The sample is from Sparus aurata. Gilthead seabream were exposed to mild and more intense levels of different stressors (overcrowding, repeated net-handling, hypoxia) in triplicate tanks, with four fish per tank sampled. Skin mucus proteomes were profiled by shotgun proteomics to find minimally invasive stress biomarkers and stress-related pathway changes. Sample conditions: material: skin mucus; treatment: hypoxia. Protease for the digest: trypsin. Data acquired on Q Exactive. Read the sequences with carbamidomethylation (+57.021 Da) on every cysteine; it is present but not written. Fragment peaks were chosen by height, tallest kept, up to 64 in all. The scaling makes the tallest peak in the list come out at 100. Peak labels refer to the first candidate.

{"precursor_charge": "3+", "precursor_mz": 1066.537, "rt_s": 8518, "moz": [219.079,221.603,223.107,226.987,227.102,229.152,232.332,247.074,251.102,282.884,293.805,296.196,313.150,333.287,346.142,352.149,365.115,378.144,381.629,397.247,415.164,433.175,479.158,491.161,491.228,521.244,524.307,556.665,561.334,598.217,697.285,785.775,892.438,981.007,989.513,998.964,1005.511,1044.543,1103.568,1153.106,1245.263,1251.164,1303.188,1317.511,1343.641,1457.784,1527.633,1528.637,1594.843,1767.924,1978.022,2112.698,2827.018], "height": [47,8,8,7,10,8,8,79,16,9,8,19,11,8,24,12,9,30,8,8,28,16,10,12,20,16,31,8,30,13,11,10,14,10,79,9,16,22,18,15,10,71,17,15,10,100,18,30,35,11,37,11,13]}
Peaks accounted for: 1457.784 = y13+ | 989.513 = y18++ | 247.074 = b2+ | 1251.164 = y23++ | 219.079 = a2+ | 1978.022 = y18+ | 1594.843 = y14+ | 524.307 = internal-PVVLD | 561.334 = y5+ | 415.164 = b4-H2O+ | 346.142 = b3+ | 296.196 = internal-PVV | 1103.568 = y20++ | 1005.511 = y9+ | 521.244 = internal-PNTAH | 251.102 = internal-SY | 433.175 = b4+ | 1153.106 = y21++ | 892.438 = y8+ | 352.149 = internal-SYT | 697.285 = b6+ | 313.150 = internal-PNT | 981.007 = y18-NH3++ | 227.102 = internal-PE | 223.107 = internal-SY-CO | 397.247 = internal-TPVV
Proposed sequence: DMVSYTPVVLDPNTAHPELILSEDLSSVR
Probability correct: 90%
PTMs: none
Molecular formula: C140H225N35O48S
Calculated mass: 3196.5962 Da
Bond coverage: 12 of 28
Neutral mass: 3196.589 Da